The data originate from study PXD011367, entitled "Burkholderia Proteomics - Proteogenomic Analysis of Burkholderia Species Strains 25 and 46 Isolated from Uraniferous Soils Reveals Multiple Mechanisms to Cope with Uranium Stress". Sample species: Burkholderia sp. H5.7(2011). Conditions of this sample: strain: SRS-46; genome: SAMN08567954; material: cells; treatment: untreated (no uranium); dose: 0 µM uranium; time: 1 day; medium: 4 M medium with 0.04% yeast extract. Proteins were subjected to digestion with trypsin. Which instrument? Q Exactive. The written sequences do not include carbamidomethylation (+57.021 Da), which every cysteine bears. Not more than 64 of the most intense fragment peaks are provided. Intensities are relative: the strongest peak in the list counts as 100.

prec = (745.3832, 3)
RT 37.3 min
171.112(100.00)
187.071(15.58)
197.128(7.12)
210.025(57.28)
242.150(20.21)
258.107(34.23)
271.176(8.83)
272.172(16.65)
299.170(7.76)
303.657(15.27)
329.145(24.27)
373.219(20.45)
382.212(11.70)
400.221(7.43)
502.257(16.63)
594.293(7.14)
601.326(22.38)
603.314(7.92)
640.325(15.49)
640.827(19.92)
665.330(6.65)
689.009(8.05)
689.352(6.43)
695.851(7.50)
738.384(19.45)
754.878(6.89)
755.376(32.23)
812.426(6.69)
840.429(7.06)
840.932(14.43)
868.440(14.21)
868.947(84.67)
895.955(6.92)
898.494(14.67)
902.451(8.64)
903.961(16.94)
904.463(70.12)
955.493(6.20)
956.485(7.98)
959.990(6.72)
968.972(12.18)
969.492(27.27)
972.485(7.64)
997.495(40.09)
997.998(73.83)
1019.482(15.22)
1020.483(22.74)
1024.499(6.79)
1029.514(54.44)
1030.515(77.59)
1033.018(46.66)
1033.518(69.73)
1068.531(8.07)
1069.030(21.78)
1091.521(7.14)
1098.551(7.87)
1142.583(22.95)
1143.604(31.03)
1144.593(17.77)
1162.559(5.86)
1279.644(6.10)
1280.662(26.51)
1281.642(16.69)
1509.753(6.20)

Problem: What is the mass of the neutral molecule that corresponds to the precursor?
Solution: Neutral mass = 3 × (m/z − 1.00728) = 2233.128 Da.

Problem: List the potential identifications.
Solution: VAAGEAGGITQHIGAYHVETPR
Chance of being right: 0.99
Lower-ranked matches: nothing close

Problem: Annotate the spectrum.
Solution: 272.172 -> y2 | 373.219 -> y3 | 502.257 -> y4 | 601.326 -> y5 | 738.384 -> y6 | 972.485 -> y8 | 1029.514 -> y9 | 1142.583 -> y10 | 1279.644 -> y11 | 640.325 -> y11 2+ | 754.878 -> y13 2+ | 868.440 -> y16 2+ | 903.961 -> y17 2+ | 171.112 -> b2 | 242.150 -> b3 | 299.170 -> b4 | 955.493 -> b11 | 603.314 -> b13 2+ | 1030.515 -> b21 2+ | 695.851 -> y12-NH3 2+ | 271.176 -> a4 | 258.107 -> internal AGE | 329.145 -> internal AAGE | 640.827 -> y11 2+ iso1

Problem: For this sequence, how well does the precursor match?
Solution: Error in ppm: +1.7 (calculated m/z 745.3819).

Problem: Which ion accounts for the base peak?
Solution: The peak at m/z 171.112 is the ion b2, which here means the first 2 residues (VA), charge 1+.